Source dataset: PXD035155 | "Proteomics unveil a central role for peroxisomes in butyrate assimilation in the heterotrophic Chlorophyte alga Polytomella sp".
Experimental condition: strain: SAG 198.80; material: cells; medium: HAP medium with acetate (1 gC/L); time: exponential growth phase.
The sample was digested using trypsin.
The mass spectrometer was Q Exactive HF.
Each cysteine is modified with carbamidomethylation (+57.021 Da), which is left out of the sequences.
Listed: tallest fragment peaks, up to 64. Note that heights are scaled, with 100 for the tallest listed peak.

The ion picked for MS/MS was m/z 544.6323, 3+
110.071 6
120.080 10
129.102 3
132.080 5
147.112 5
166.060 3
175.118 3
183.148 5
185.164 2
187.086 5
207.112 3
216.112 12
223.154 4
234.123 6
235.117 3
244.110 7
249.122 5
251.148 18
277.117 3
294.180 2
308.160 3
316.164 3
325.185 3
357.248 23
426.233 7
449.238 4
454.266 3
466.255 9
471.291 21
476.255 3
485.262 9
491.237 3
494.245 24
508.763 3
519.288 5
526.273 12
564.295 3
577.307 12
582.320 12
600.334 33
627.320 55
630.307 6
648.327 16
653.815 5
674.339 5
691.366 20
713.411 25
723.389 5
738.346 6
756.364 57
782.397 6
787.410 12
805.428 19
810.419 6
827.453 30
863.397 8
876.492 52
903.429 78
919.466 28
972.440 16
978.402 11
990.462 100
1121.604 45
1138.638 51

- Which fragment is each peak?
  immonium H: 110.071
y1-H2O: 129.102
y1: 147.112
a2: 216.112
b2: 244.110
internal-NPI: 325.185
y3: 357.248
internal-PTLN: 426.233
y4-NH3: 454.266
a4: 466.255
y4: 471.291
b4: 494.245
y5-H2O: 582.320
y5: 600.334
b6-H2O: 674.339
y6: 713.411
b7-H2O: 787.410
b7: 805.428
y7-NH3: 810.419
y7: 827.453
b8: 919.466
y10-NH3: 1121.604
y10: 1138.638

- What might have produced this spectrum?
  GWLHPTLNLENPIK (prob. 0.99)